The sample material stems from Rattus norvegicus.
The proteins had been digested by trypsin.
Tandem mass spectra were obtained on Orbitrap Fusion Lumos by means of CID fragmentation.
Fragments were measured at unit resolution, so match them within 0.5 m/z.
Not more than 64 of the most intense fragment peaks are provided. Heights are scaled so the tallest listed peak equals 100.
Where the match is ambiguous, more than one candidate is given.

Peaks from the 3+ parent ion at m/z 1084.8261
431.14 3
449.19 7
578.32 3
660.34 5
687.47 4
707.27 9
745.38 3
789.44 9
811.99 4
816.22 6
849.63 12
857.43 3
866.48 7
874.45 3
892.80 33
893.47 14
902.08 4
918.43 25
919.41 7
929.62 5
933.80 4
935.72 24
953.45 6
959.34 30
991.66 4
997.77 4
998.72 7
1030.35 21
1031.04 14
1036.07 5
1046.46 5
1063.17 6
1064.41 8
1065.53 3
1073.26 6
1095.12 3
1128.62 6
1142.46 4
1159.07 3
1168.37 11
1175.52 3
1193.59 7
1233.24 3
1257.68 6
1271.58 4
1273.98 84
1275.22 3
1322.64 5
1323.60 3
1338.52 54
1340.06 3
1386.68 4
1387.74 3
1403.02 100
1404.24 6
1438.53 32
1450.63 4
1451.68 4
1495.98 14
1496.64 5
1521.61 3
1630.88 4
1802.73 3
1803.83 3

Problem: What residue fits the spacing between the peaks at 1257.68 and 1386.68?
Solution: With a residue mass of 129.04, glutamate (E) matches the gap of 129.00.

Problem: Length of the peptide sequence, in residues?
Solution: 24 residues long.

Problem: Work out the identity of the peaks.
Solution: y4 at 449.19, y5 +E at 578.32, y6 +E at 707.27, y7 +K(tmt) at 1064.41, y8 +E at 1193.59, y9 +E at 1322.64, y10 +Q at 1450.63, y11 +A at 1521.61, y12²⁺ +T at 811.99, y16²⁺ at 1063.17, y18²⁺ +PL at 1168.37, b4 at 660.34, b5 +E at 789.44, b6 +E at 918.43, b8 +PL at 1128.62, b9 +E at 1257.68, b10 +E at 1386.68, b12 +DE at 1630.88, b13²⁺ +T at 866.48, b14 +A at 1802.73, b14²⁺ at 902.08, b16²⁺ +QE at 1030.35, b17²⁺ +E at 1095.12, b18²⁺ +K(tmt) at 1273.98, b19²⁺ +E at 1338.52, b20²⁺ +E at 1403.02, b21²⁺ +A at 1438.53, b22²⁺ +D at 1495.98, y4-H2O at 431.14, y7-H2O at 1046.46, y8-H2O at 1175.52, y18-H2O²⁺ at 1159.07, b13-H2O²⁺ at 857.43, b6 M+1 at 919.41, y7 M+1 at 1065.53, y9 M+1 at 1323.60, b10 M+1 at 1387.74, y10 M+1 at 1451.68, b14 M+1 at 1803.83

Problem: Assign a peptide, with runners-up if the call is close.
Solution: (tmt)-TETVEEPLEEDETAQEEK(tmt)EEADDE
Reliability: near certain
Alternative assignments: none